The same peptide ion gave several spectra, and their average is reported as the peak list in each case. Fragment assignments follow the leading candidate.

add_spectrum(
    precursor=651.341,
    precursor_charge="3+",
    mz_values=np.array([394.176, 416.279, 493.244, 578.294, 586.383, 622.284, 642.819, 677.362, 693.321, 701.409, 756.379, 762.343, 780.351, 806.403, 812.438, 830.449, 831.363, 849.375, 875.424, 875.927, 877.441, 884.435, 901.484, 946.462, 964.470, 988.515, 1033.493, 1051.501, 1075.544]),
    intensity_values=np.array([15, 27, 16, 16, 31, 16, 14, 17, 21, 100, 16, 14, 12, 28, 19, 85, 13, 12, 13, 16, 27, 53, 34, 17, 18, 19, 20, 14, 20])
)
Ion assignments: 416.279 is y4 | 586.383 is y6 +GI | 701.409 is y7 +N(deam) | 830.449 is y8 +E | 901.484 is y9 +A | 988.515 is y10 +S | 1075.544 is y11 +S | 756.379 is y15²⁺ | 884.435 is y18²⁺ +NAA | 578.294 is b6 | 677.362 is b7 +V | 806.403 is b8 +E | 877.441 is b9 +A | 964.470 is b10 +S | 1051.501 is b11 +S | 812.438 is y8-H2O | 875.424 is y18-H2O²⁺ | 875.927 is y18-NH3²⁺ | 946.462 is b10-H2O | 1033.493 is b11-H2O | 394.176 is int. NAAH
Candidates:
#1 AINAAHVEASSAEN(deam)GIGLVK, probability 99%
Formula: C83H138N24O30
Order taken from the database: A1-I2, N3-A5, G15-I16, G17-K20

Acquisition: Biological source: Zea mays. These are CID spectra.